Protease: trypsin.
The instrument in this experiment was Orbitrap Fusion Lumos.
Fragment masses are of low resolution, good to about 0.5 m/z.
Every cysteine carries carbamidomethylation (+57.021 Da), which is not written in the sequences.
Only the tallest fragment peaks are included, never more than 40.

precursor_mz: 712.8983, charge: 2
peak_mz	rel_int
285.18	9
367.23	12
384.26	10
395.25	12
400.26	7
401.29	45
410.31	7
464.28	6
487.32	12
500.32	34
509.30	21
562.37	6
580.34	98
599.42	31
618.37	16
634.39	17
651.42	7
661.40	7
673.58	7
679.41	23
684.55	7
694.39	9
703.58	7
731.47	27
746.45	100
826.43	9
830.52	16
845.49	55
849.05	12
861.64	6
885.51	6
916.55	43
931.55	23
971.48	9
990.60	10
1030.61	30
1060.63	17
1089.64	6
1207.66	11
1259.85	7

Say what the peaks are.
401.29 -> y3, 500.32 -> y4, 599.42 -> y5, 746.45 -> y6, 845.49 -> y7, 916.55 -> y8, 1030.61 -> y9, 395.25 -> b4, 509.30 -> b5, 580.34 -> b6, 679.41 -> b7, 826.43 -> b8, 384.26 -> y3-NH3, 562.37 -> b6-H2O, 661.40 -> b7-H2O, 367.23 -> a4, 651.42 -> a7

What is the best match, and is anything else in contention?
  (pyro)-QLGLNAVFVVPER - secure, 99%

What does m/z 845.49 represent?
The peak at m/z 845.49 comes from y7, that is, the last 7 residues (VFVVPER), charge 1+.

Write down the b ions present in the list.
b4, b5, b6, b7 and b8.